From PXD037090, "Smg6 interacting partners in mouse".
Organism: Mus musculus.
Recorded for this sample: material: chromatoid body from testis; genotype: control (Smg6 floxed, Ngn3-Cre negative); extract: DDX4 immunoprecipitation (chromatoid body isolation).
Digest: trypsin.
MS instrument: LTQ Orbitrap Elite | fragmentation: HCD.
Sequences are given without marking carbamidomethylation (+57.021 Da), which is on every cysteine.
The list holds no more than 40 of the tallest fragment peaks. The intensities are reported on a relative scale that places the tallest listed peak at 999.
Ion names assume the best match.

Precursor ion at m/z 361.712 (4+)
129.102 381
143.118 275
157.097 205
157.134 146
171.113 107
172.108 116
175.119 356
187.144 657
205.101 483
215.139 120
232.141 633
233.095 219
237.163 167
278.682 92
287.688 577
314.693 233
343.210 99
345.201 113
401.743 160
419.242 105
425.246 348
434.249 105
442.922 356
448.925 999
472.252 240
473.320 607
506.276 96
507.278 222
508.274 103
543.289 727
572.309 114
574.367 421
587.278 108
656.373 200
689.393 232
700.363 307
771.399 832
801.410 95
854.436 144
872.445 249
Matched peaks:
- 175.12: y1 +R
- 232.14: y2 +G
- 473.32: y4 +LK
- 237.16: y4^2
- 574.37: y5 +T
- 287.69: y5^2
- 689.39: y6 +D
- 345.20: y6^2
- 401.74: y7^2 +L
- 425.25: y11^3
- 448.93: y12^3 +A
- 171.11: b2 +VA
- 343.21: y3-NH3
- 172.11: y3-NH3^2
- 278.68: y5-H2O^2
- 572.31: y10-NH3^2
- 143.12: a2
- 187.14: int(TL-CO)
- 215.14: int(TL)
- 472.25: int(LRSD)
Sequence: VALRSDLDTLKGR (99%)
Modified residues: none
Calculated mass: 1442.8205 Da
Share of listed intensity explained: 55%
Backbone bonds with an ion: 8 of 12
From protein: Triokinase/FMN cyclase (Tkfc, Q8VC30)
Residues: 36-48
Species: Mus musculus
Order taken from the database: L3-D6, L10-K11